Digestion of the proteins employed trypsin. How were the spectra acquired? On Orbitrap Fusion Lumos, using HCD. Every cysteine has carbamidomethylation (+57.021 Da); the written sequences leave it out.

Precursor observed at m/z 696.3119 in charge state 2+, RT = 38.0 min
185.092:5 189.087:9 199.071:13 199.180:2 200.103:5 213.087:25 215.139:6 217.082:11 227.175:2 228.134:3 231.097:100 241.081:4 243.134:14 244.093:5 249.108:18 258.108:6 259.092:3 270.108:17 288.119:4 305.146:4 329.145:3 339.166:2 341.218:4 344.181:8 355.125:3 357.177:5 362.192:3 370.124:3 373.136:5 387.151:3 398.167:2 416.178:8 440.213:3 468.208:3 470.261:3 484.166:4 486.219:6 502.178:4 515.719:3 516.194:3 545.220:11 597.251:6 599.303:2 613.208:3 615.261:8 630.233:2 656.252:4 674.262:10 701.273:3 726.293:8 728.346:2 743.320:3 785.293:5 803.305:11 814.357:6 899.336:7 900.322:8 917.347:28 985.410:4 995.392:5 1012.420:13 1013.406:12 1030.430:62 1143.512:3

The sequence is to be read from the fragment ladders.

The precursor, m/z 696.3119 with charge state 2+, has neutral mass 1390.609 Da.

b ladder as read from the N-terminus, with a proton (1.007) as the base:
b2 217.082: +216.075 = maybe D + T, or E + S; order not shown
b3 288.119: +71.037 = A
b4 416.178: +128.059 = Q
b5 545.220: +129.042 = E
b6 674.262: +129.042 = E
b7 803.305: +129.043 = E
b8 917.347: +114.042 = N
b9 1030.430: +113.083 = L/I
b10 1143.512: +113.082 = L/I
The last b ion falls 230.09 short of MH+ minus water, which corresponds to maybe E + T, or M + V; order not shown

Result: [gap 216.075]AQEEENLL[gap 230.09], incomplete where a mass is shown. I and L are not distinguished.

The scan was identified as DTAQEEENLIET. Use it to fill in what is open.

The gap of 216.075 is DT, calculated 216.075.
The gap of 230.09 is ET, calculated 230.090.
The whole peptide comes to 1390.610 Da, against 1390.609 measured.

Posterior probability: 0.99
Assignments: y2 249.108; y3 362.192; b2 217.082; b3 288.119; b4 416.178; b5 545.220; b6 674.262; b7 803.305; b8 917.347; b9 1030.430; b10 1143.512; y2-H2O 231.097; y3-H2O 344.181; b2-H2O 199.071; b3-H2O 270.108; b4-H2O 398.167; b6-H2O 656.252; b7-H2O 785.293; b8-H2O 899.336; b8-NH3 900.322; b9-H2O 1012.420; b9-NH3 1013.406; a2 189.087; internal LI-CO 199.180; internal AQ 200.103; internal IE-CO 215.139; internal LI 227.175; internal NL 228.134; internal EE-H2O 241.081; internal IE 243.134; internal EN 244.093; internal QE 258.108; internal EE 259.092; internal AQE 329.145; internal ENL-H2O 339.166; internal NLI 341.218; internal EEN-H2O 355.125; internal ENL 357.177; internal EEN 373.136; internal QEE 387.151; internal ENLI 470.261; internal EENL 486.219; internal EEEN 502.178; internal QEEE 516.194